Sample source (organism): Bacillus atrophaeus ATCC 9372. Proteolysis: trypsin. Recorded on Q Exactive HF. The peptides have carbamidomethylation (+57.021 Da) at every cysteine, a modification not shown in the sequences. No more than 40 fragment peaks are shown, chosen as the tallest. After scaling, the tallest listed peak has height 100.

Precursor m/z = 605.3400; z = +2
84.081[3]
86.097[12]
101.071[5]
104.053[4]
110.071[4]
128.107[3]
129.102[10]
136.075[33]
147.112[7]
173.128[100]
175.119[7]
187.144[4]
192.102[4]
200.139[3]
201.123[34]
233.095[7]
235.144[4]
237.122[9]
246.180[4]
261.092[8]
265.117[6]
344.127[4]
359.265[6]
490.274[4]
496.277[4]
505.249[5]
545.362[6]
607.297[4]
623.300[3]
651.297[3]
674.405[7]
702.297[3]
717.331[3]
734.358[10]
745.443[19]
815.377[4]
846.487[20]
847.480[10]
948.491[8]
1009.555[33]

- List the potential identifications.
  TVYTAESVIVK
Est. probability: 0.99

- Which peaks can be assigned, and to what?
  [(147.11, "y1 +K"), (246.18, "y2 +V"), (359.27, "y3 +I"), (545.36, "y5 +SV"), (674.41, "y6 +E"), (745.44, "y7 +A"), (846.49, "y8 +T"), (1009.56, "y9 +Y"), (201.12, "b2 +TV"), (129.10, "y1-H2O"), (496.28, "y9-H2O 2+"), (173.13, "a2"), (237.12, "internal YT-CO"), (265.12, "internal YT"), (84.08, "imm(K-NH3)"), (86.10, "imm(L/I)"), (136.08, "imm(Y)")]

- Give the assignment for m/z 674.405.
  m/z 674.405 represents y6, namely the last 6 residues (ESVIVK), charge 1+.

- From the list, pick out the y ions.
  y1, y2, y3, y5, y6, y7, y8 and y9.